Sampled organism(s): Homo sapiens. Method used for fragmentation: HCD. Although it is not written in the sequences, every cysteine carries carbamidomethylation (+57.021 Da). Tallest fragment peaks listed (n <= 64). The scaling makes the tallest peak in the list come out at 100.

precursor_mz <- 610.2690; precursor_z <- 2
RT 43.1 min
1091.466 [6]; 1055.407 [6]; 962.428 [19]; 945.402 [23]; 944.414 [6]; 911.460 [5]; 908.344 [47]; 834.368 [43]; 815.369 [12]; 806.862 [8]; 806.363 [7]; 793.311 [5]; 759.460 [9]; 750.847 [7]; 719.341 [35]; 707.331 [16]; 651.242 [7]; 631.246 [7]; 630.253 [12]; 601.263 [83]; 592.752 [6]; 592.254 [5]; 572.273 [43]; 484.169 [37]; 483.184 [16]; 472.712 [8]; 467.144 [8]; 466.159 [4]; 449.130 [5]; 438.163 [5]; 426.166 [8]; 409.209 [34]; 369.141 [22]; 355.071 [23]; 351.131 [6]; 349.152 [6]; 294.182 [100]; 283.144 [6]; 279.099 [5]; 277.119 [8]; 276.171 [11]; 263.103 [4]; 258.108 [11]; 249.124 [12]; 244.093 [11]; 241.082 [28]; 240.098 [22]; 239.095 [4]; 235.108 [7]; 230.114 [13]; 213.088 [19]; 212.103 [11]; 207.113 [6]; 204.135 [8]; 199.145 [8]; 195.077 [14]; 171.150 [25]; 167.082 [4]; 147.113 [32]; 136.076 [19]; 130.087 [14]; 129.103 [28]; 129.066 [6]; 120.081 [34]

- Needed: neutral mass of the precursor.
  1218.523 Da, which is the difference m/z − 1.00728 multiplied by 2.

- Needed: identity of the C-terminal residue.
  K, that is, lysine.

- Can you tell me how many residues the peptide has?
  Its length is 9 residues.

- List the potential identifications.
  QEQDFYDFK, probability 99%

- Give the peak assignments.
  294.182,y2
601.263,prec-H2O++
908.344,b7-H2O
834.368,y6
572.273,y4
484.169,b4-NH3
719.341,y5
409.209,y3
120.081,Imm-F
147.113,y1
129.103,y1-H2O
241.082,b2-NH3
945.402,y7-NH3
369.141,b3-NH3
240.098,b2-H2O
136.076,Imm-Y
962.428,y7
483.184,b4-H2O
130.087,y1-NH3
230.114,a2
630.253,b5-H2O
258.108,b2
276.171,y2-H2O
244.093,internal-QD
426.166,internal-DFY
472.712,y7-H2O++
235.108,internal-DF-CO
1091.466,y8
1055.407,b8-H2O
944.414,y7-H2O
279.099,internal-YD
793.311,b6-H2O
263.103,internal-DF

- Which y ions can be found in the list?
  y1, y2, y3, y4, y5, y6, y7 and y8.

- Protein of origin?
  Glutathione peroxidase 7 (GPX7, Q96SL4), residues 21 to 29.

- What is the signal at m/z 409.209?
  The identity of the m/z 409.209 peak is y3: the last 3 residues (DFK), charge 1+.

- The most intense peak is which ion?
  Ion: y2. m/z: 294.182. Corresponds to the last 2 residues (FK), charge 1+.